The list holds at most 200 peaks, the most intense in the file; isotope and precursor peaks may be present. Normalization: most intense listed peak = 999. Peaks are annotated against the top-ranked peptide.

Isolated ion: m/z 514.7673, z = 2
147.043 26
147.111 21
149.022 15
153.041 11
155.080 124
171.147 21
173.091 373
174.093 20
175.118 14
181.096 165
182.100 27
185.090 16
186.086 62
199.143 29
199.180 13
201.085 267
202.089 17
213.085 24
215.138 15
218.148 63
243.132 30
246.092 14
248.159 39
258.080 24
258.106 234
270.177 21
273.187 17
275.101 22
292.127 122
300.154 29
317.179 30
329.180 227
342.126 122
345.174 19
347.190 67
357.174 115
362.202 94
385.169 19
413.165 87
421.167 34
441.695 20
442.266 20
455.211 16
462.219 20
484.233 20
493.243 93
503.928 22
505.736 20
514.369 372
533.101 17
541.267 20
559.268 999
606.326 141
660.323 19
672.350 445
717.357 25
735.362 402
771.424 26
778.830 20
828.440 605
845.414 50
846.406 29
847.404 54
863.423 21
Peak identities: 147.111 y1, 218.148 y2, 347.190 y3, 462.219 y4, 559.268 y5, 672.350 y6, 771.424 y7, 828.440 y8, 201.085 b2, 258.106 b3, 357.174 b4, 329.180 y3-H2O, 173.091 a2, 185.090 internal PD-CO, 213.085 internal PD, 270.177 internal GVI, 342.126 internal PDE, 413.165 internal PDEA, 455.211 internal IPDE, 174.093 a2 isotope, 202.089 b2 isotope
Peptide: AEGVIPDEAK, very strong
Molecular formula: C44H73N11O17 | Calculated mass: 1027.5186 Da | Error: +1.4 ppm | Protein match: Serine/arginine-rich splicing factor 11 (SRSF11, Q05519) | Protein positions: 111-120 | Protein's organism: Homo sapiens | Observed mass: 1027.520 Da

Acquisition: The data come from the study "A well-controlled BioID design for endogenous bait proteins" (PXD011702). The sample analysed here came from Homo sapiens. The study develops a BioID proximity-labelling design for endogenous p53 in which a T2A-BirA* module is knocked into the TP53 locus and a base editor converts T2A cleavage into a p53-BirA* fusion, giving isogenic control and bait populations. Endogenous-design samples are compared with forced overexpression of p53-BirA* and parental controls by label-free quantification after doxorubicin treatment, in biological triplicate. The sample: strain: HCT116; material: cells; treatment: doxorubicin and biotin; dose: doxorubicin 1 µM; biotin 50 µM; time: 24 h; medium: McCoy's 5A with dialyzed FBS; extract: streptavidin enrichment of biotinylated proteins. Digestion: trypsin. Tandem mass spectra were obtained on Q Exactive. The software merged each recognised isotope cluster into one peak at charge 1.